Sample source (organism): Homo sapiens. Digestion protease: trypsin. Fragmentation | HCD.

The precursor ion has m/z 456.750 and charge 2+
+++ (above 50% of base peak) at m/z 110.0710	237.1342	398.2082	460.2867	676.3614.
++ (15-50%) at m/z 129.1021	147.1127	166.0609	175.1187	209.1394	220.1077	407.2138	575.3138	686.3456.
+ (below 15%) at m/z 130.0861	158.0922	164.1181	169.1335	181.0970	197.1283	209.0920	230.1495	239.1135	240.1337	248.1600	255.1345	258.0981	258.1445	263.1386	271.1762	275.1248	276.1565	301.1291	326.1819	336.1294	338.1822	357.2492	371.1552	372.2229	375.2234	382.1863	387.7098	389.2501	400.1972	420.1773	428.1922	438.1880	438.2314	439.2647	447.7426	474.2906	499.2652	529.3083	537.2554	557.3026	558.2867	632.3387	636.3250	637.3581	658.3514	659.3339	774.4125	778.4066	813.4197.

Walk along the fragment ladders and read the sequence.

Charge 2+ and m/z 456.750 put the neutral mass of the precursor at 911.485 Da.

Starting from water plus a proton (19.018), the y series reads from the C-terminus:
y1 175.1187: +156.1009 = R
y3 389.2501: +214.1314 = tentatively L/I + T, order unknown
y4 460.2867: +71.0366 = A
y5 575.3138: +115.0271 = tentatively D
y6 676.3614: +101.0476 = T
y7 813.4197: +137.0583 = H
Gap from the last y ion to MH+: 99.07 = V

The b series is read from the N-terminus and starts from a proton (1.007):
b2 237.1342: +236.1269 = tentatively H + V, order unknown
b3 338.1822: +101.0480 = T

From these steps alone: VHT(115.0271 Da)A(214.1314 Da)R.

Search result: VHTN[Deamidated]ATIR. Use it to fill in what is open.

Gap 115.0271 -> N[Deamidated] (115.027)
Gap 214.1314 -> TI (214.132)
Whole peptide: calculated 911.482 Da, measured 911.485.

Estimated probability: 0.99
Peaks accounted for: 676.3614 = y6, 237.1342 = b2, 398.2082 = y7-H2O 2+, 460.2867 = y4, 110.0710 = Imm-H, 575.3138 = y5, 407.2138 = y7 2+, 175.1187 = y1, 209.1394 = a2, 239.1135 = int. HT, 658.3514 = y6-H2O, 447.7426 = prec-H2O 2+, 338.1822 = b3, 558.2867 = y5-NH3, 271.1762 = y2-NH3, 158.0922 = y1-NH3, 659.3339 = y6-NH3, 813.4197 = y7, 389.2501 = y3, 557.3026 = y5-H2O, 372.2229 = y3-NH3